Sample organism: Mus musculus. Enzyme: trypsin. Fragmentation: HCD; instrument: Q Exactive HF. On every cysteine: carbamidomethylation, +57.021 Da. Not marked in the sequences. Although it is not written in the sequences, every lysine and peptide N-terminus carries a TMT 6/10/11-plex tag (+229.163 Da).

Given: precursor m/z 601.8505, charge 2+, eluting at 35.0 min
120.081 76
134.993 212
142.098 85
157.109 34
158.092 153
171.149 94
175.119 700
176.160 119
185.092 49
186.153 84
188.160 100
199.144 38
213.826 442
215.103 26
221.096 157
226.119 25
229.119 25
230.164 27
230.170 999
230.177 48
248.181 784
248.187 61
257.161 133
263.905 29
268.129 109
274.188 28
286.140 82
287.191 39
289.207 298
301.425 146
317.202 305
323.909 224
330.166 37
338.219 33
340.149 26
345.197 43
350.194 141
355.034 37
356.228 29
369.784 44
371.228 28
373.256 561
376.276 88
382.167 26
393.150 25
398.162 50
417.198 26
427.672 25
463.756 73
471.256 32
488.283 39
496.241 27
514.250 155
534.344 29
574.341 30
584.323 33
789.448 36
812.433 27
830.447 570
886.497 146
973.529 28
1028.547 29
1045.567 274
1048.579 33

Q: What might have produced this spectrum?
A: SPSTIDVVR (confidence 0.99)

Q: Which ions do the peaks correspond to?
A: y1-H2O (157.109); y1-NH3 (158.092); y1 (175.119); intact tag (230.170); y2-NH3 (257.161); int PST-H2O (268.129); y2 (274.188); int PST (286.140); a1 (289.207); b1 (317.202); int TID (330.166); y3-NH3 (356.228); y3 (373.256); int STID (417.198); y4-NH3 (471.256); y4 (488.283); int PSTID (514.250); b4-H2O (584.323); y7 (789.448); b6-H2O (812.433); b6 (830.447); y8 (886.497)

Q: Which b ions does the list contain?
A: b1 and b6.